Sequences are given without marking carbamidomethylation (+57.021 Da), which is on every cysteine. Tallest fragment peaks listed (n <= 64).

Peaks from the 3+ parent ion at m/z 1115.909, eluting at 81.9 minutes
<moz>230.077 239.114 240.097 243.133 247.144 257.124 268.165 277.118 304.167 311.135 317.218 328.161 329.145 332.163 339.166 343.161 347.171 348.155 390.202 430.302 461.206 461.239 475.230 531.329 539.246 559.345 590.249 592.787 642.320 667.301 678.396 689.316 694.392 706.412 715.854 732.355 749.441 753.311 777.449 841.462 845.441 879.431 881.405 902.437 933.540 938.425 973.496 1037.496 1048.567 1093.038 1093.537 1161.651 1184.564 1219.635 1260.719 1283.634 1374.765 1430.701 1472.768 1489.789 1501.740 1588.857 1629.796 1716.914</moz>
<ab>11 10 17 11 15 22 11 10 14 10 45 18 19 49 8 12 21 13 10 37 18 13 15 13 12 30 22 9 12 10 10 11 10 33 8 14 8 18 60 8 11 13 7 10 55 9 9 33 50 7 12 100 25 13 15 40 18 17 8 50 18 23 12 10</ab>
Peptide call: M(ox)ALEEYKGVFVFAQQVDNVLDGVAFELLGK
Probability: 99%
Chemical formula: C154H237N35O46S; Explained intensity: 88%; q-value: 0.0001; From protein: Caffeyl-CoA reductase-Etf complex subunit CarE (etfA, C7G573); Protein positions: 1-30; Taxon: Roseburia intestinalis; Measured neutral mass: 3344.705 Da; Residues whose order the peaks leave open: M1-L3, G22-V23, L28-K30
Assigned peaks:
230.077,DN internal
243.133,LE internal
247.144,VF internal
257.124,QQ internal
268.165,b3-CH4SO
277.118,FE internal
304.167,a3
317.218,y3
328.161,AQQ internal
329.145,VDN internal
332.163,b3
343.161,QVD internal
347.171,FAQ internal
348.155,AFE internal
390.202,FEL internal
430.302,y4
461.206,b4
461.239,AFEL internal
475.230,FAQQ internal
559.345,y5
590.249,b5
592.787,b10++
642.320,b11++
689.316,b6-CH4SO
706.412,y6
715.854,b12++
753.311,b6
777.449,y7
879.431,b15++
881.405,b7
933.540,y9
938.425,b8
973.496,b9-CH4SO
1037.496,b9
1048.567,y10
1093.038,b19++
1093.537,b19++ 13C
1161.651,y11
1184.564,b10
1219.635,b11-CH4SO
1260.719,y12
1283.634,b11
1374.765,y13
1430.701,b12
1472.768,y14-NH3
1489.789,y14
1501.740,b13
1588.857,y15
1629.796,b14
1716.914,y16

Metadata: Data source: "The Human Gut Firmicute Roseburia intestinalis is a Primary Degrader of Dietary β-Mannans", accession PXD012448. The sample under study is from Roseburia intestinalis L1-82. Sample conditions: strain: L1-82; genome: PRJNA30005; medium: YCFA with 0.5% glucose; time: mid-exponential phase. The proteins underwent trypsin digestion. The spectra come from Q Exactive, and fragmentation was by HCD.